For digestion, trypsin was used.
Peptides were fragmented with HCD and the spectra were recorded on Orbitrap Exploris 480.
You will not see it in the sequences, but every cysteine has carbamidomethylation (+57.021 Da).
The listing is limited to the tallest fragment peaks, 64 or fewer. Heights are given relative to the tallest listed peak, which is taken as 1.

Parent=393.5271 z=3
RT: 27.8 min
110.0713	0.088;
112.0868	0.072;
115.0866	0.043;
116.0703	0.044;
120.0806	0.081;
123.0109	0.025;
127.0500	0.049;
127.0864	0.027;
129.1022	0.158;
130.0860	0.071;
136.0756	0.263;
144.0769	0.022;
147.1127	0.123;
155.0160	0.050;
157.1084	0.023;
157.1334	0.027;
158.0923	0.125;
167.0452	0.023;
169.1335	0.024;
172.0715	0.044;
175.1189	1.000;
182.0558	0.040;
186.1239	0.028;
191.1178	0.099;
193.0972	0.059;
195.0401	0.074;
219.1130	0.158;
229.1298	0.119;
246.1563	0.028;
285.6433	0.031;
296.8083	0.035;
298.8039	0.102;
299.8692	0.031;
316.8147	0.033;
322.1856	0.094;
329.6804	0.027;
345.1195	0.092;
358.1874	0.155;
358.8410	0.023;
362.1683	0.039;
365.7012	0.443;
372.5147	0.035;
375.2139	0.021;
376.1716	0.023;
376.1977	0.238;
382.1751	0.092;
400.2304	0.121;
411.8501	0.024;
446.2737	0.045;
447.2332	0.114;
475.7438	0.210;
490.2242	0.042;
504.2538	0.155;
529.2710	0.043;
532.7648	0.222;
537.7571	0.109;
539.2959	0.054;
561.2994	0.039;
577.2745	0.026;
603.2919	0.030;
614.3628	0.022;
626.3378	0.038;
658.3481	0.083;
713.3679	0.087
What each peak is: 175.1189 y1, 365.7012 y6++, 136.0756 Y immonium, 532.7648 y10++, 475.7438 y8++, 504.2538 y9++, 158.0923 y1-NH3, 400.2304 y3, 447.2332 y7++, 322.1856 y5++, 713.3679 y6-NH3, 112.0868 R-NH3 immonium, 172.0715 b2, 626.3378 y5-NH3, 157.1084 y1-H2O, 144.0769 a2
Candidate: NGGGYSSRPQR
ID confidence: secure, 99%
Next best: none found
Theoretical neutral mass: 1177.5588 Da; Error: +0.5 ppm; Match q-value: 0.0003; Measured neutral mass: 1177.559 Da; Residues whose order the peaks leave open: S7-R8, P9-Q10